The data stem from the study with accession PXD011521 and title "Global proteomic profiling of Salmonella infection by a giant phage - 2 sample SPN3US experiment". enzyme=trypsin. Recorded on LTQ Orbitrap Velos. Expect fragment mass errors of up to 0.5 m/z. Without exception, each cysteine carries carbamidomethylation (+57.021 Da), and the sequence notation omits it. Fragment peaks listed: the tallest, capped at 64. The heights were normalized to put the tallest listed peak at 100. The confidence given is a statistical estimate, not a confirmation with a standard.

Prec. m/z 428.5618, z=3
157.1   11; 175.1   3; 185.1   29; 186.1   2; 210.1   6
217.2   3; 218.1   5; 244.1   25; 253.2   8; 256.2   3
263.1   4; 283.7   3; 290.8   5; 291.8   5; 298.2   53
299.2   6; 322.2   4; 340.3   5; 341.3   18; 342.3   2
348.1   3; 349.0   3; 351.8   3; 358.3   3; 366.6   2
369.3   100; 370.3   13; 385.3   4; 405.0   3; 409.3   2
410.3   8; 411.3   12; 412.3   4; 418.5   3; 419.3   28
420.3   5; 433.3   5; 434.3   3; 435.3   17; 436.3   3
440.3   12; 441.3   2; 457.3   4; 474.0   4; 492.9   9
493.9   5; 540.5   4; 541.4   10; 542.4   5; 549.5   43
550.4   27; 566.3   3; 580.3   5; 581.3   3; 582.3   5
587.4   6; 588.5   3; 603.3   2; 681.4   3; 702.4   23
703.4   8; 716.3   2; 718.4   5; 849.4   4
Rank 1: ALLAAFDFP[+15.9949]FR (confidence 70%)
Identified fragments: a2 or y1-H2O at 157.1, y1 at 175.1, b2 at 185.1, b3 at 298.2, y2 at 322.2, a4 at 341.3, b4 at 369.3, b4 isotope at 370.3, y3 at 435.3, y3 isotope at 436.3, b5 at 440.3, b5 isotope at 441.3, y9-H2O++ at 541.4, y4 at 582.3, b6 at 587.4, b6 isotope at 588.5, b7 at 702.4, b7 isotope at 703.4, b8 at 849.4